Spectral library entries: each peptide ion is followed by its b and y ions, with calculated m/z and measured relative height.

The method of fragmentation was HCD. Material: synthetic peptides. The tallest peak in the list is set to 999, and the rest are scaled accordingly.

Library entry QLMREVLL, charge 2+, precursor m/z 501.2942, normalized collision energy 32
132.102 529 y1
242.150 50 b2
245.186 360 y2
329.671 60 b5(2+)
379.205 70 b6(2+)
435.747 100 b7(2+)
629.398 60 y5
658.334 280 b5
757.403 999 b6
760.439 549 y6
870.487 350 b7
873.523 120 y7

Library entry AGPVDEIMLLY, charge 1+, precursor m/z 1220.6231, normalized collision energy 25
325.187 40 b4
440.214 70 b5
569.257 110 b6
682.341 340 b7
813.381 549 b8
926.465 999 b9
1039.549 589 b10
1092.565 20 y9

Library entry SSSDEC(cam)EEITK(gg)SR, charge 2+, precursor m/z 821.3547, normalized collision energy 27
175.071 110 b2
175.119 100 y1
262.103 20 b3
262.151 360 y2
377.130 130 b4
504.289 300 y3
506.173 140 b5
568.772 90 y8(2+)
605.337 999 y4
633.293 80 y9(2+)
666.204 60 b6
690.807 130 y10(2+)
718.421 519 y5
734.323 280 y11(2+)
777.839 70 y12(2+)
795.246 70 b7
847.463 529 y6
924.289 170 b8
976.506 569 y7
1037.373 70 b9
1136.536 729 y8
1138.421 50 b10
1265.579 230 y9
1380.558 150 b11
1467.638 90 y11

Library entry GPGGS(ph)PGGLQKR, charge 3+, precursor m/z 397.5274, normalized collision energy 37
155.081 250 b2
175.119 569 y1
212.103 130 b3
269.124 50 b4
301.193 110 y5(2+)
303.214 170 y2
329.703 70 y6(2+)
378.230 679 y7(2+)
431.272 390 y3
436.123 30 b5
544.357 150 y4
601.378 729 y5
658.399 999 y6
755.452 370 y7

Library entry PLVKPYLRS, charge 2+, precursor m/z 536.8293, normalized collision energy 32
211.144 709 b2
310.213 240 b3
318.179 20 y5(2+)
382.227 60 y6(2+)
431.761 50 y7(2+)
438.307 50 b4
484.308 30 b8(2+)
488.303 70 y8(2+)
538.298 30 y4
635.351 999 y5
763.446 400 y6
862.515 400 y7
975.599 70 y8

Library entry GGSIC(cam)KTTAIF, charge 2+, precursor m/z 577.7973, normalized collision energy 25
166.086 470 y1
202.082 30 b3
279.170 170 y2
315.166 30 b4
438.716 200 b9(2+)
475.197 30 b5
477.260 40 y8(2+)
495.258 70 b10(2+)
549.287 10 y10(2+)
603.292 30 b6
680.398 60 y6
704.340 30 b7
805.387 70 b8
840.428 210 y7
876.424 999 b9
953.512 30 y8
989.508 490 b10